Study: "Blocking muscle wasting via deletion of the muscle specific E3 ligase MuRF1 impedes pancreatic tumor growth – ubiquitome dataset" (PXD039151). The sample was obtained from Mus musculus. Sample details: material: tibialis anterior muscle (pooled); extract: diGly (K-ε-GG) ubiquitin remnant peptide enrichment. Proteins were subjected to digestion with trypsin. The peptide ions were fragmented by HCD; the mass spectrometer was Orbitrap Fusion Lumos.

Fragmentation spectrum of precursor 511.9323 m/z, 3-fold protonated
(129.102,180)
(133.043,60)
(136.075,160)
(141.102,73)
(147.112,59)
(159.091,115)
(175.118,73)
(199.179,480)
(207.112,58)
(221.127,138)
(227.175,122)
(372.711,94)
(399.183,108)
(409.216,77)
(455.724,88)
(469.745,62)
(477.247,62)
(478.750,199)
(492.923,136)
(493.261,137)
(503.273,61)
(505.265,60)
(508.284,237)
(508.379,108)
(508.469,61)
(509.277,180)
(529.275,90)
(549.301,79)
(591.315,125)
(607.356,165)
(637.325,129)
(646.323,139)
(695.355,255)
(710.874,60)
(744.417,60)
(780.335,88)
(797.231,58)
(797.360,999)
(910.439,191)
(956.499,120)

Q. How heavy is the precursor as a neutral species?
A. It comes to 1532.775 Da, via (m/z − 1.00728) × 3.

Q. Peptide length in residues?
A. Its length is 12 residues.

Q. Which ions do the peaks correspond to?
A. 175.118 [y1 +R], 409.216 [y3 +YA], 508.284 [y4 +V], 607.356 [y5 +V], 744.417 [y6 +H], 372.711 [y6++], 956.499 [y8 +PD], 478.750 [y8++], 529.275 [y9++ +T], 646.323 [y11++ +SF], 477.247 [b3 +K(gg)SF], 469.745 [y8-H2O++], 637.325 [y11-H2O++], 136.075 [immonium Y]

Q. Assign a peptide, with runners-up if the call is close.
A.
- K(gg)SFTPDHVVYAR - 0.99